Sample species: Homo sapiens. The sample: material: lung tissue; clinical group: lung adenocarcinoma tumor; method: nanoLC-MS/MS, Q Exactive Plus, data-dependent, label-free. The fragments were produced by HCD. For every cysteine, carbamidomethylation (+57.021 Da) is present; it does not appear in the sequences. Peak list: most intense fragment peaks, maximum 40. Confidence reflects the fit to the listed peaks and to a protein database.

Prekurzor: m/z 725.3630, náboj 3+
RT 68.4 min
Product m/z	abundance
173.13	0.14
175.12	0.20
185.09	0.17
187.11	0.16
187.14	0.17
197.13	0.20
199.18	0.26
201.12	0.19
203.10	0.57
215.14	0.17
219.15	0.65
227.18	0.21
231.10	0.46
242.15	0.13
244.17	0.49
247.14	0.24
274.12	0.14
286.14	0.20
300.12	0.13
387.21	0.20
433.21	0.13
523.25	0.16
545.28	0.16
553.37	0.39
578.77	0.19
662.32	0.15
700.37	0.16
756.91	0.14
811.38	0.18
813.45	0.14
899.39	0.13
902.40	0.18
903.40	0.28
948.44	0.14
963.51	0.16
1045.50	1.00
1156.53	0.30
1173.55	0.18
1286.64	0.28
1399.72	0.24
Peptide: TESACLLLIQPHYASDLDK, secure, 99%
PTMs: only the fixed ones; Calculated mass: 2173.0725 Da; Mass error: -2.5 ppm; Protein: Angiotensinogen (AGT, P01019); Measured neutral mass: 2173.067 Da
Fragment assignments: 199.18 LL-CO internal, 203.10 a2, 227.18 LL internal, 231.10 b2, 242.15 IQ internal, 274.12 CL internal, 300.12 b3-H2O, 387.21 CLL internal, 523.25 y9(2+), 578.77 y10-NH3(2+), 700.37 y12(2+), 756.91 y13(2+), 811.38 y7, 813.45 y14(2+), 948.44 y8, 1045.50 y9, 1156.53 y10-NH3, 1173.55 y10, 1286.64 y11, 1399.72 y12